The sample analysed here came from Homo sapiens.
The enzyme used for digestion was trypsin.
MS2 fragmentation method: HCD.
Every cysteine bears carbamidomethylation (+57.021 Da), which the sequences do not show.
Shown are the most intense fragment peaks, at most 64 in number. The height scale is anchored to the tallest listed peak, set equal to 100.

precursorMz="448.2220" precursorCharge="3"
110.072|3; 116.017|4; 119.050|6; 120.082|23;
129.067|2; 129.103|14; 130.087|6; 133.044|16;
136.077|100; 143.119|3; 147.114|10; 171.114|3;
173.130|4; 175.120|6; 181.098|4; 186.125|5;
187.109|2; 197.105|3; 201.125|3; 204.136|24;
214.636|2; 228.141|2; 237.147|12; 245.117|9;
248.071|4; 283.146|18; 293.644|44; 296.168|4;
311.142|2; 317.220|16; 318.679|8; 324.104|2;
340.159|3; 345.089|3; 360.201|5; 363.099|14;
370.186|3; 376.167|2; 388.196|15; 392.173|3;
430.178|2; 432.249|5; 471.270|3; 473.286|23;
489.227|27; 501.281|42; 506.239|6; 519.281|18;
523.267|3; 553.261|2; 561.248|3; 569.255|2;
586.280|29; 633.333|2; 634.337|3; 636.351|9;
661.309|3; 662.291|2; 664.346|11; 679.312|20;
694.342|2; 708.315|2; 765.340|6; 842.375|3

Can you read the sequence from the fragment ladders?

The precursor ion (m/z 448.2220, charge 3+) has a neutral mass of 1341.644 Da.

With water plus a proton (19.018) as the starting point, the y ladder from the C-terminus reads:
y1 147.114: +128.096 = K
y2 204.136: +57.022 = G
y3 317.220: +113.084 = L/I
y4 432.249: +115.029 = D
y5 519.281: +87.032 = S
y6 679.312: +160.031 = C(+57.02)
y7 842.375: +163.063 = Y
Delta mass, final y ion to intact peptide (MH+): 500.28 = a gap, left open

The b-ion series, read from the N-terminus, with a start of 1.007 (one proton):
b 388.196: +387.189 = a gap, left open
b 501.281: +113.085 = L/I
b 664.346: +163.065 = Y

Putting the steps together: {387.189}LYCSDLGK. This is not a full sequence. L stands for leucine or isoleucine, which have the same mass.

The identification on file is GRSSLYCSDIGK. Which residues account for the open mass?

387.189: GRSS, 387.187 by calculation
Calculated mass 1341.635 Da; observed 1341.644 Da.

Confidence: 99%
Ions assigned: 129.103 y1-H2O, 130.087 y1-NH3, 133.044 Imm-C(cam), 136.077 Imm-Y, 143.119 int. IG-CO, 147.114 y1, 171.114 int. IG, 173.130 int. SL-CO, 186.125 y2-H2O, 187.109 y2-NH3, 197.105 b2-NH3, 201.125 int. SL, 204.136 y2, 248.071 int. CS, 317.220 y3, 324.104 int. YC, 340.159 y6++, 345.089 int. CSD-H2O, 360.201 a4, 363.099 int. CSD, 370.186 b4-H2O, 388.196 b4, 432.249 y4, 473.286 a5, 501.281 b5, 519.281 y5, 636.351 a6, 662.291 y6-NH3, 664.346 b6, 679.312 y6, 842.375 y7